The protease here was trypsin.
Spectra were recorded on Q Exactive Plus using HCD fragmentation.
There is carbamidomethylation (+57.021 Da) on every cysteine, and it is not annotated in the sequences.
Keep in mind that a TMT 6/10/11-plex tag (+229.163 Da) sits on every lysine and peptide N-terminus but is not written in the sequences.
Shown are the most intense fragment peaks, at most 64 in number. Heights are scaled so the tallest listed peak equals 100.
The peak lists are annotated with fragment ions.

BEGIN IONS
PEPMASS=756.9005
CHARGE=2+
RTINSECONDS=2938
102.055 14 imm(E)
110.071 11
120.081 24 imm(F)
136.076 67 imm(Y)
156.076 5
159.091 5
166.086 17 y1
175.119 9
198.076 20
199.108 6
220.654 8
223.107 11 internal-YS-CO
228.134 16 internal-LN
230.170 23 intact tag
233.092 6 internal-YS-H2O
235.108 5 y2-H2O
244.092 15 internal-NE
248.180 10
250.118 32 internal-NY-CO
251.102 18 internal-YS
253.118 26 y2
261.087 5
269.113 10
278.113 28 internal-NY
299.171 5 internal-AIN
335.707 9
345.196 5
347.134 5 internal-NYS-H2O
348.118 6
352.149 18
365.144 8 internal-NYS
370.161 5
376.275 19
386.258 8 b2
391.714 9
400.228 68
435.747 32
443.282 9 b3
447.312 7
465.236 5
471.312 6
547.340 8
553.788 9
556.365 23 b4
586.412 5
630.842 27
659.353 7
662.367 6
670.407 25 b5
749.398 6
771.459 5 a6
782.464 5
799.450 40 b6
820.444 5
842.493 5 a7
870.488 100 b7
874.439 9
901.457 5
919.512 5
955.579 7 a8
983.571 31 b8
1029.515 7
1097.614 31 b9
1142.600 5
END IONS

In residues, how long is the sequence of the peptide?
12 residues in total.

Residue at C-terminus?
Residue: phenylalanine (F).

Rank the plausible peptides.
1. GVGLNEAINYSF (confidence 99%)

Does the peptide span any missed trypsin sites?
No site was missed.

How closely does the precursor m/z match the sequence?
Computed m/z 756.8984, giving +2.7 ppm error.